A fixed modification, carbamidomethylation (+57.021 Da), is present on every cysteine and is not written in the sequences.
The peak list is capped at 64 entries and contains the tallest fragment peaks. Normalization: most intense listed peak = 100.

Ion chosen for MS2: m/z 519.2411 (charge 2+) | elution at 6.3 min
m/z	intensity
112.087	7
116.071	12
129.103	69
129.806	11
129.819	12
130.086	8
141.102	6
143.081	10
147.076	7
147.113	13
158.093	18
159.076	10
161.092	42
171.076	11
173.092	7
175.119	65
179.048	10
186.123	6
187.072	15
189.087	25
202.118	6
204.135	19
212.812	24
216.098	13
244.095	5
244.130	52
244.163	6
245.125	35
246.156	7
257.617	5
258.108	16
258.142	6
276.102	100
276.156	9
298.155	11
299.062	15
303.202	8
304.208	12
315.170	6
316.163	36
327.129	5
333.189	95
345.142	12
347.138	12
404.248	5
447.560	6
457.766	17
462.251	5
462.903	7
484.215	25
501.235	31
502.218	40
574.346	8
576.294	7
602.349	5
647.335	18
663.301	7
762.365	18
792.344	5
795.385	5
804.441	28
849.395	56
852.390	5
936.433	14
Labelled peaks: 147.113 y1 +K, 276.156 y2 +E, 462.251 y4 +SV, 576.294 y5 +N, 647.335 y6 +A, 762.365 y7 +D, 849.395 y8 +S, 936.433 y9 +S, 189.087 b2 +TS, 129.103 y1-H2O, 130.086 y1-NH3, 258.142 y2-H2O, 315.170 y6-H2O(2+), 171.076 b2-H2O, 258.108 b3-H2O, 161.092 a2
Proposed sequence: TSSDANSVEK [99%]
Calculated mass: 1036.4673 Da
Residues whose order the peaks leave open: S7-V8

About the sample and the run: Sampled organism(s): Danio rerio. The sample: material: gastrointestinal tract. The protease here was trypsin. MS instrument: Q Exactive HF | fragmentation: HCD.